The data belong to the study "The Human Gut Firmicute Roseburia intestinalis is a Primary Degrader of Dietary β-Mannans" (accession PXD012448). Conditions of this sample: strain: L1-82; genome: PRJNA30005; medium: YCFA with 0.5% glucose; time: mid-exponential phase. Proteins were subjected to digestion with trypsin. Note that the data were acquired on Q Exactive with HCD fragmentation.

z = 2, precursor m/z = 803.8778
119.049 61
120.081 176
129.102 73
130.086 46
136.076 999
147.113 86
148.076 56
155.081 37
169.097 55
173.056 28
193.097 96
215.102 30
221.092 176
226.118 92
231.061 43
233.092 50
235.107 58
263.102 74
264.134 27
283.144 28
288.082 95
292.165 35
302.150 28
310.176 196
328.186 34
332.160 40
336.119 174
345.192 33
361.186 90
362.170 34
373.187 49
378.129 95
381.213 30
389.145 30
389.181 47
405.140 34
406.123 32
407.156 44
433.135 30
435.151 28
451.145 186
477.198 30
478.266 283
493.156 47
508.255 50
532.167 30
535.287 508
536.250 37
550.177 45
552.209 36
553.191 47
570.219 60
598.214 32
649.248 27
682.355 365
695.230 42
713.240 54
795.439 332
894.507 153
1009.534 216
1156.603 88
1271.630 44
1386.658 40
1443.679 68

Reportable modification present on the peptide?
No, none.

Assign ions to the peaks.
{"147.113": "y1 +K", "310.176": "y2 +Y", "381.213": "y3 +A", "478.266": "y4 +P", "535.287": "y5 +G", "682.355": "y6 +F", "795.439": "y7 +L", "894.507": "y8 +V", "1009.534": "y9 +D", "1156.603": "y10 +F", "1271.630": "y11 +D", "1386.658": "y12 +D", "1443.679": "y13 +G", "221.092": "b2 +YG", "336.119": "b3 +D", "451.145": "b4 +D", "598.214": "b5 +F", "713.240": "b6 +D", "129.102": "y1-18", "130.086": "y1-17", "292.165": "y2-18", "433.135": "b4-18", "695.230": "b6-18", "193.097": "a2", "570.219": "a5", "155.081": "internal GP", "169.097": "internal PA", "173.056": "internal GD", "215.102": "internal DV", "226.118": "internal GPA", "231.061": "internal DD", "235.107": "internal AY", "263.102": "internal DF", "288.082": "internal GDD", "302.150": "internal FGP", "328.186": "internal DVL", "332.160": "internal PAY", "362.170": "internal FDV", "373.187": "internal FGPA", "378.129": "internal DDF", "389.181": "internal GPAY", "435.151": "internal GDDF", "477.198": "internal DFDV", "493.156": "internal DDFD", "120.081": "immonium F", "136.076": "immonium Y"}

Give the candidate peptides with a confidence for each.
YGDDFDVLFGPAYK
Probability correct: 0.99